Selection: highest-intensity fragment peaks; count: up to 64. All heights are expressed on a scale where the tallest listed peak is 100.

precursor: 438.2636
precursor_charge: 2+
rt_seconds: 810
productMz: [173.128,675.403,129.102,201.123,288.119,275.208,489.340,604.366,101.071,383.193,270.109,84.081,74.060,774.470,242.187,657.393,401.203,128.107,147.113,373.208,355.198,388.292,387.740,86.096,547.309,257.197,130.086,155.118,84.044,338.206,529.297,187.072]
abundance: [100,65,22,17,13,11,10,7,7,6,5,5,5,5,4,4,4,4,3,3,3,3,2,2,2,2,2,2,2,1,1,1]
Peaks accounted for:
ion	m/z
a1	74.06
imm K-NH3	84.08
imm L/I	86.10
y1-H2O	129.10
y1-NH3	130.09
y1	147.11
a2	173.13
internal-AD	187.07
b2	201.12
internal-LK	242.19
y2-H2O	257.20
internal-ADT-H2O	270.11
y2	275.21
internal-ADT	288.12
y6++	338.21
y7++	387.74
y3	388.29
internal-ADTL	401.20
y4	489.34
y5	604.37
y6-H2O	657.39
y6	675.40
y7	774.47
Hits: {"TVADTLKK": 0.99}
Modifications: none
Chemical formula: C38H70N10O13
From protein: acid phosphatase (GAP50, A0A125YT84)
Location: 69-76
Species: Toxoplasma gondii
Measured neutral mass: 874.513 Da
Stretches of unproven order: none

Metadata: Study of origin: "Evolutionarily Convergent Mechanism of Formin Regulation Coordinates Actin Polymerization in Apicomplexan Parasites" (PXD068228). This one is from Toxoplasma gondii ME49. Conditions of this sample: strain: ME49; extract: in-gel tryptic digest. Proteins were proteolysed with trypsin. Run on Orbitrap Eclipse.